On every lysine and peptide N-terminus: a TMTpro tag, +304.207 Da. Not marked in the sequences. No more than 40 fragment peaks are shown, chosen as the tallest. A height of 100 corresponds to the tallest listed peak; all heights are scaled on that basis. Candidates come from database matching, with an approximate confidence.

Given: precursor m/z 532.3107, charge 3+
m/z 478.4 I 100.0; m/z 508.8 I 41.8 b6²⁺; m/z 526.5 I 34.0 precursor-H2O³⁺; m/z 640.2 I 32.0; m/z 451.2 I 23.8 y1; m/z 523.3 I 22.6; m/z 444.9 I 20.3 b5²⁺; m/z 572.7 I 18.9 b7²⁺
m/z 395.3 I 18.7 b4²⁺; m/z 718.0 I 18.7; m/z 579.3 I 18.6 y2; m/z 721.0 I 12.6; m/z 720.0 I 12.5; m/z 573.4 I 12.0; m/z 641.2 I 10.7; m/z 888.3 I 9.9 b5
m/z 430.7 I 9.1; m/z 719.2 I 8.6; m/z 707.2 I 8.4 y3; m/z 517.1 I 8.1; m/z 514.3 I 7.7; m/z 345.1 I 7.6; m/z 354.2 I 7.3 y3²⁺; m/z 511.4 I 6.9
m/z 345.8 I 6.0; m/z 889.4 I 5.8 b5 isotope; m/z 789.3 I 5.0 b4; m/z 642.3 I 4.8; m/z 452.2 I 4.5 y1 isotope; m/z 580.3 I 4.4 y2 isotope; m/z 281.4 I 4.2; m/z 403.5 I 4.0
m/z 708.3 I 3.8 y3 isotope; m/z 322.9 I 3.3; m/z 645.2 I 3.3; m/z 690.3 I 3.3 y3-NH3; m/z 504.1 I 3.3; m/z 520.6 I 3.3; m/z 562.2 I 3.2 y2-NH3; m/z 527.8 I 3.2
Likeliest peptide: HAEFVQQK
Probability correct: 98%
Theoretical neutral mass: 1593.9124 Da; Error: -1.3 ppm; Backbone bonds with an ion: 4 of 7; Protein's organism: Homo sapiens; Precursor neutral mass: 1593.910 Da; Order taken from the database: H1-F4

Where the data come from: The analysed material came from Homo sapiens. Experimental condition: strain: THP-1; material: cells, anti-FLAG immunoprecipitate; treatment: anti-FLAG pull-down; mixed bait: parental, FLAG-KANSL2, FLAG-KANSL3, FLAG-KAT8. Proteins were digested with trypsin. Which instrument and fragmentation? Orbitrap Fusion Lumos and CID. Fragment tolerance: 0.5 m/z.